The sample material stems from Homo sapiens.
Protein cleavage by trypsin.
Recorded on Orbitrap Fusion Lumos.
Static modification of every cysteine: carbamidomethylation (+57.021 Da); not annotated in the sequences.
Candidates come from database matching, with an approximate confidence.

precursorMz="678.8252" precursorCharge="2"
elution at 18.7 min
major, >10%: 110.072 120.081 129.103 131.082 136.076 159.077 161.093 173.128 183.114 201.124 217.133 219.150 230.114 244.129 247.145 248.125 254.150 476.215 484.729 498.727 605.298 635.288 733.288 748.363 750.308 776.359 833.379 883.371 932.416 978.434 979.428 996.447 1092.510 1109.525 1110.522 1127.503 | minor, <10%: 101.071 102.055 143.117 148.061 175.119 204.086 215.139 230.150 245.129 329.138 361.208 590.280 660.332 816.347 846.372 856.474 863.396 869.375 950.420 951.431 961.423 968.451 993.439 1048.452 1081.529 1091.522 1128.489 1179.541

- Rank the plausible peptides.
  1) VFDKDGNGYISAA, probability 99%

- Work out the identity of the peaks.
  imm. F: 120.081
int. SA-CO: 131.082
imm. Y: 136.076
int. SA: 159.077
y2: 161.093
int. IS-CO: 173.128
int. IS-H2O: 183.114
int. IS: 201.124
a2: 219.150
y3-H2O: 230.114
int. DK: 244.129
b2: 247.145
y3: 248.125
y4: 361.208
b9++: 498.727
b11-NH3++: 590.280
b5: 605.298
a7: 748.363
b7: 776.359
b8-NH3: 816.347
b8: 833.379
a9: 968.451
b9-H2O: 978.434
b9-NH3: 979.428
b9: 996.447
a10: 1081.529
b10-H2O: 1091.522
b10-NH3: 1092.510
b10: 1109.525
y11: 1110.522
b11-NH3: 1179.541

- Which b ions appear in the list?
  b2, b5, b7, b8, b9 and b10.